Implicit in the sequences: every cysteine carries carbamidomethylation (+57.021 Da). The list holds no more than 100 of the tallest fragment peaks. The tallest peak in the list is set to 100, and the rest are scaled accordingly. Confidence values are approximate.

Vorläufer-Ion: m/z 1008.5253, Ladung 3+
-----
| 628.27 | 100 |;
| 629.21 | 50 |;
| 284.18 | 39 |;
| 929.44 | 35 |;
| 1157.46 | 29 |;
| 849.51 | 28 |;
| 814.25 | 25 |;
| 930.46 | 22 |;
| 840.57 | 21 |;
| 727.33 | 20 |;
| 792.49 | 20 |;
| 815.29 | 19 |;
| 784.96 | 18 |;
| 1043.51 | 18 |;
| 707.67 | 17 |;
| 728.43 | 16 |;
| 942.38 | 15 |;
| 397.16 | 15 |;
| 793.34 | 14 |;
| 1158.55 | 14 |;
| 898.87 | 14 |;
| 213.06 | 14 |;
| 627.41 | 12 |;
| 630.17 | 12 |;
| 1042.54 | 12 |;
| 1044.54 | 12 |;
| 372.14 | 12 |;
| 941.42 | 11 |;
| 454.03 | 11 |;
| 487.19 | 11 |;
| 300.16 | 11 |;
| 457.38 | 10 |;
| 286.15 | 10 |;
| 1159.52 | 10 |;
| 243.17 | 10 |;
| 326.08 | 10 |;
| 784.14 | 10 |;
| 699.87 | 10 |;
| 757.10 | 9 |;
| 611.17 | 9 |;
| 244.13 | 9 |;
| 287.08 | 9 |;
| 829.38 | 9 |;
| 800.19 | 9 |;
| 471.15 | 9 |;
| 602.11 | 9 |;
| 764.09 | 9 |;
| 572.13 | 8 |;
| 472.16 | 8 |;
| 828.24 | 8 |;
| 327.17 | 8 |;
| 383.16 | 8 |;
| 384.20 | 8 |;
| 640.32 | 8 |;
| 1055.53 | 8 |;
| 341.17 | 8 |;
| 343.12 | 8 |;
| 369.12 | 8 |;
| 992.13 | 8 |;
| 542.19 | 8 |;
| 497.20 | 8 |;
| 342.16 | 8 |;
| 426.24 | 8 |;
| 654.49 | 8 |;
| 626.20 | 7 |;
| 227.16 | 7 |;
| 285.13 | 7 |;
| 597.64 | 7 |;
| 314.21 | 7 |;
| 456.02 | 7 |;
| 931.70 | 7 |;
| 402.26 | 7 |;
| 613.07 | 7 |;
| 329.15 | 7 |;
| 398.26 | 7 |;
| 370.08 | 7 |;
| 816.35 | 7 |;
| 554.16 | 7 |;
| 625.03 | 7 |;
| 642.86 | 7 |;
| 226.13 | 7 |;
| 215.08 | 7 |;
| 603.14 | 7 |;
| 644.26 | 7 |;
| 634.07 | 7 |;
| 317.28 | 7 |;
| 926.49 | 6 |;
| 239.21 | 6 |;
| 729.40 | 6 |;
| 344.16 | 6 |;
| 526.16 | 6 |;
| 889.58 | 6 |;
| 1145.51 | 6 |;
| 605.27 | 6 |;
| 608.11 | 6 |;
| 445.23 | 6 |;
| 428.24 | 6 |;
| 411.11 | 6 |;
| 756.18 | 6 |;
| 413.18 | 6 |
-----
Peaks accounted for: 402.26 = y3 +NIR, 628.27 = y5 +PE, 727.33 = y6 +V, 814.25 = y7 +S, 929.44 = y8 +D, 1042.54 = y9 +L, 1157.46 = y10 +D, 300.16 = b3 +AVE, 471.15 = b5 +GN, 572.13 = b6 +T, 941.42 = b10, 792.49 = b15(2+), 554.16 = b6-H2O, 626.20 = b7-NH3, 329.15 = a4, 629.21 = y5 iso1, 930.46 = y8 iso1, 1158.55 = y10 iso1
Interpretation: AVEGNTALANK(+70.04)SVEELVADLDSVPENIR
Confidence: 0.90
Mods: butyrylation on K11
Molecular formula: C129H215N35O48
Theoretical neutral mass: 3022.5459 Da
Error: +2.7 ppm
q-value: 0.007
Protein match: Superoxide dismutase [Mn] (sodA, P54375)
Residues: 42-69
Species: Bacillus subtilis
Neutral mass: 3022.554 Da

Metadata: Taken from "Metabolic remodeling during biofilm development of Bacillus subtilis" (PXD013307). The sample under study is from Bacillus subtilis subsp. subtilis NCIB 3610 = ATCC 6051 = DSM 10. Digestion protease: trypsin. Fragmentation mode: HCD. MS2 resolution: low (0.5 m/z tolerance).